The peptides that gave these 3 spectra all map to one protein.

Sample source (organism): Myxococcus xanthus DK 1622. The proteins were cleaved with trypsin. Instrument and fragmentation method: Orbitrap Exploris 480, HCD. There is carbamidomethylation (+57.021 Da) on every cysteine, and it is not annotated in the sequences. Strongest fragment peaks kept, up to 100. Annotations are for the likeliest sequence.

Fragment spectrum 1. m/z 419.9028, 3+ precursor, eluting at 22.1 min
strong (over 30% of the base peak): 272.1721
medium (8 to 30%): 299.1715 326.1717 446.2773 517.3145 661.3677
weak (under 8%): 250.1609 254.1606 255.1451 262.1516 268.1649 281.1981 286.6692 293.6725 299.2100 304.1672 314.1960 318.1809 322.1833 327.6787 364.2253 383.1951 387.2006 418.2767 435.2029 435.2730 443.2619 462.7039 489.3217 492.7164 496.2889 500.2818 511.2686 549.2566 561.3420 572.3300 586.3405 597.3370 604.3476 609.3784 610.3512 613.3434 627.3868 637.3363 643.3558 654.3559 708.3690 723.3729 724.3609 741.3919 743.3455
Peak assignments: 272.1721 y2 | 661.3677 b7 | 299.1715 y5²⁺ | 326.1717 int. PLD | 446.2773 b4 | 517.3145 b5 | 597.3370 y5 | 500.2818 y4 | 643.3558 b7-H2O | 293.6725 b6-H2O²⁺ | 586.3405 b6-H2O | 654.3559 y6 | 255.1451 y2-NH3 | 387.2006 y3 | 327.6787 y6²⁺ | 322.1833 b7-H2O²⁺ | 604.3476 b6 | 299.2100 b3 | 637.3363 y6-NH3 | 254.1606 y2-H2O | 383.1951 int. GPLD | 741.3919 y7 | 724.3609 y7-NH3 | 489.3217 a5 | 318.1809 int. GIF | 281.1981 b3-H2O | 268.1649 int. GPL | 723.3729 y7-H2O
Proposed sequence: KGIFASGPLDPR 99%

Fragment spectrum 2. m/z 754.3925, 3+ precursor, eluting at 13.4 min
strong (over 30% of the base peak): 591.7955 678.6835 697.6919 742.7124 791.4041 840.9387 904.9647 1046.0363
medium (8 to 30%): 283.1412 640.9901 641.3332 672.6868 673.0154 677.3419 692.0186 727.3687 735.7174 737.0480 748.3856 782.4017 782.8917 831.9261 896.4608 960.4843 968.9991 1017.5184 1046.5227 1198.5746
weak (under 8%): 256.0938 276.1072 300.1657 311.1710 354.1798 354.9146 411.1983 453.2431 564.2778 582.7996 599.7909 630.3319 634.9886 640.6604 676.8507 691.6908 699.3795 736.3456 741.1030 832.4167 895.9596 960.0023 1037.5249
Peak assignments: 697.6919 y19³⁺ | 678.6835 y18³⁺ | 840.9387 y15²⁺ | 791.4041 y14²⁺ | 1046.0363 y19²⁺ | 904.9647 y16²⁺ | 591.7955 y10²⁺ | 727.3687 y13²⁺ | 748.3856 precursor-H2O³⁺ | 782.8917 y14-NH3²⁺ | 1017.5184 y18²⁺ | 968.9991 y17²⁺ | 960.4843 y17-NH3²⁺ | 782.4017 y14-H2O²⁺ | 896.4608 y16-NH3²⁺ | 831.9261 y15-H2O²⁺ | 641.3332 y11²⁺ | 283.1412 int. GPQ | 699.3795 y6 | 411.1983 int. GPQQ | 832.4167 y15-NH3²⁺ | 895.9596 y16-H2O²⁺ | 676.8507 y12²⁺ | 354.1798 int. PQQ | 960.0023 y17-H2O²⁺ | 582.7996 y10-H2O²⁺ | 1037.5249 y19-NH3²⁺ | 453.2431 b5 | 564.2778 b6-NH3
Proposed sequence: GLGPQQVQTAVPDRDKGEHTK 99%

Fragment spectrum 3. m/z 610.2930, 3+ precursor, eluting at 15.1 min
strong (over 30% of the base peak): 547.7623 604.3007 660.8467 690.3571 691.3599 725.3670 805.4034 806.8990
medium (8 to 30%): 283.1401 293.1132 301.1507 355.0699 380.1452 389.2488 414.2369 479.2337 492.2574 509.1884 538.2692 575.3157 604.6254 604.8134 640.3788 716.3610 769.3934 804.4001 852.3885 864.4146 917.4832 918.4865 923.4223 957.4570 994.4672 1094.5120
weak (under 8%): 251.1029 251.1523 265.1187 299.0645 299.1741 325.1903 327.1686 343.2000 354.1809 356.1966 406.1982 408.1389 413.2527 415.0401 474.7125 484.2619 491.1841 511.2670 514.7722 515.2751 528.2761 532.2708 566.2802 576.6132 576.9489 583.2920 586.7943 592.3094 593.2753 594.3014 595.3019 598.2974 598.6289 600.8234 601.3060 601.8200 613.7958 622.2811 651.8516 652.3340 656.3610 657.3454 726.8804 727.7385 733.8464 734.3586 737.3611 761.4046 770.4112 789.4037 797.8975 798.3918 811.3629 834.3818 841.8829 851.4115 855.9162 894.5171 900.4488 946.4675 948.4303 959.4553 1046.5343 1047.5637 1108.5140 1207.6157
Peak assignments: 806.8990 y15²⁺ | 604.3007 y12²⁺ | 547.7623 y11²⁺ | 660.8467 y13²⁺ | 725.3670 y14²⁺ | 957.4570 y10 | 538.2692 y15³⁺ | 864.4146 y16²⁺ | 575.3157 y6 | 509.1884 b4 | 479.2337 y10²⁺ | 716.3610 y14-H2O²⁺ | 1094.5120 y11 | 769.3934 y8 | 380.1452 b3 | 389.2488 y4 | 576.9489 y16³⁺ M+1 | 406.1982 int. YEI | 798.3918 y15-NH3²⁺ | 797.8975 y15-H2O²⁺ | 595.3019 y12-H2O²⁺ | 408.1389 int. DYE | 841.8829 b16²⁺ | 576.6132 y16³⁺ | 652.3340 y13-NH3²⁺
Proposed sequence: TDYEILHGMGHGEGGKK 99%
Apparently also in the isolation window: ATQLNPTPGYR/2 at m/z 609.32, with 301.1507 b3 | 414.2369 b4 | 492.2574 y4 | 528.2761 b5 | 690.3571 y6 | 804.4001 y7 | 917.4832 y8

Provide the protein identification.
Uncharacterized protein (MXAN_5626, Q1D0Q8).

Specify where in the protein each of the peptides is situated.
KGIFASGPLDPR (171-182), GLGPQQVQTAVPDRDKGEHTK (183-203), TDYEILHGMGHGEGGKK (229-245).

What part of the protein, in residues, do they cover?
covered=50; length=361 residues; coverage=14%